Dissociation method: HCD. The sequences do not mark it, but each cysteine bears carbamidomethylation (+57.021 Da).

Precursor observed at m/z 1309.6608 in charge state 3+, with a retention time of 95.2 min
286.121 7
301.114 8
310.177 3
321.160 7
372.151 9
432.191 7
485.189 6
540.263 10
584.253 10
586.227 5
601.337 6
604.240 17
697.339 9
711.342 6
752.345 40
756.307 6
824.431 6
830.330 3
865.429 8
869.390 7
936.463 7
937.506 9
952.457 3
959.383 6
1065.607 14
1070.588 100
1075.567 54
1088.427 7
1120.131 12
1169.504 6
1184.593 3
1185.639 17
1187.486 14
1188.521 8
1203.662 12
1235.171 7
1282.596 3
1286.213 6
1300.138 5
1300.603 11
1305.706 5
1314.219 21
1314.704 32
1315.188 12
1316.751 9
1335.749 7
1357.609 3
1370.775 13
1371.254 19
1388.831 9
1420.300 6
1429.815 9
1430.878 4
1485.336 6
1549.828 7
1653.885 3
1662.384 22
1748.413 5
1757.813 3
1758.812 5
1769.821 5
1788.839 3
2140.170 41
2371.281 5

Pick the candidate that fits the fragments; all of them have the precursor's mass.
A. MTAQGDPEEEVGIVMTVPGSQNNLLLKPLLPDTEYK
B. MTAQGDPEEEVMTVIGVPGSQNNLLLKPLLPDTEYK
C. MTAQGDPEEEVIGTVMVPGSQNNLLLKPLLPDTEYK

Answer: C
Count the b and y ions that match: 22 for A, 21 for B and 25 for C.

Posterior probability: 0.99
Identified fragments: 286.121 -> b3-H2O | 301.114 -> QGD internal | 310.177 -> y2 | 372.151 -> AQGD internal | 432.191 -> b4 | 485.189 -> PEEE internal | 540.263 -> y4 | 584.253 -> PEEEV internal | 586.227 -> b6-H2O | 604.240 -> b6 | 697.339 -> PEEEVI internal | 752.345 -> y6 | 830.330 -> b8 | 865.429 -> y7 | 959.383 -> b9 | 1070.588 -> y19++ | 1075.567 -> y9 | 1088.427 -> b10 | 1120.131 -> y20++ | 1185.639 -> y21++ | 1187.486 -> b11 | 1203.662 -> y10 | 1235.171 -> y22++ | 1305.706 -> y24-NH3++ | 1314.219 -> y24++ | 1316.751 -> y11 | 1357.609 -> b13 | 1370.775 -> y25++ | 1420.300 -> y26++ | 1429.815 -> y12 | 1653.885 -> y30-NH3++ | 1662.384 -> y30++ | 1748.413 -> y32++ | 1769.821 -> b17-H2O | 2140.170 -> y19